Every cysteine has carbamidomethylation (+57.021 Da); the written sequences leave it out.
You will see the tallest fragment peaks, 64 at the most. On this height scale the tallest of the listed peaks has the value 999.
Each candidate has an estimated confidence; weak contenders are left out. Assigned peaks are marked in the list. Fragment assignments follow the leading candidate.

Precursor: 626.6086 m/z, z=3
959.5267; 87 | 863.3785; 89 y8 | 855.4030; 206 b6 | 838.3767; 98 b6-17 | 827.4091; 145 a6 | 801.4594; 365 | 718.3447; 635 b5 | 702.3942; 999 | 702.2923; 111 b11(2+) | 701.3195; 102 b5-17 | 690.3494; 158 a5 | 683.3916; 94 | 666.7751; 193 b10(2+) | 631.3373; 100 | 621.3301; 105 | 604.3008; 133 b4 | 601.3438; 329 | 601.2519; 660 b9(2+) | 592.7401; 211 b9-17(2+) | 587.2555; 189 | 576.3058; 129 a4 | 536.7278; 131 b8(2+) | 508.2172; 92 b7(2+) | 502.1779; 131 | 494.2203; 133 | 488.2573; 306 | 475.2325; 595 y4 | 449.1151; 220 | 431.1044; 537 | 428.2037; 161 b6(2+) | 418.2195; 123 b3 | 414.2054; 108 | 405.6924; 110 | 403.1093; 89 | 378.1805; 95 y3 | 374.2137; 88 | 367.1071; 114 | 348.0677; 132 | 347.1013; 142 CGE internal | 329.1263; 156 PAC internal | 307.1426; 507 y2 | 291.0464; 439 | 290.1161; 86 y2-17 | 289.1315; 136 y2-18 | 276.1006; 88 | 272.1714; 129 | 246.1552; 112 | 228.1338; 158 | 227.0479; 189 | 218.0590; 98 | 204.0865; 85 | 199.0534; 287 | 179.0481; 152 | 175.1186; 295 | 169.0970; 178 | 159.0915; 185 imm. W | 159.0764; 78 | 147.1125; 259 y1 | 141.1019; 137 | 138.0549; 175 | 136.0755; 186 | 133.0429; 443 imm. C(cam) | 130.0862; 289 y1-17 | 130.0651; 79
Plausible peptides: {"RFNWNHCGEMAPACK": "99%"}
Chemical formula: C79H116N26O22S3 | Precursor mass error: +6.4 ppm | Explained intensity: 47% | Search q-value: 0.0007 | Protein match: Folate receptor alpha (FOLR1, P15328) | Location: 83-97 | Taxon: Homo sapiens | Neutral mass: 1876.804 Da | Specificity: one end was not made by the enzyme | Stretches of unproven order: R1-N3

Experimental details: Organism of origin: Homo sapiens. Formulations dissolved in 50 mM TEAB, reduced with DTT, alkylated with iodoacetamide, trypsin-digested overnight; LC-MS/MS on a Q Exactive. The protease used was trypsin. Spectra were recorded on Q Exactive using HCD fragmentation.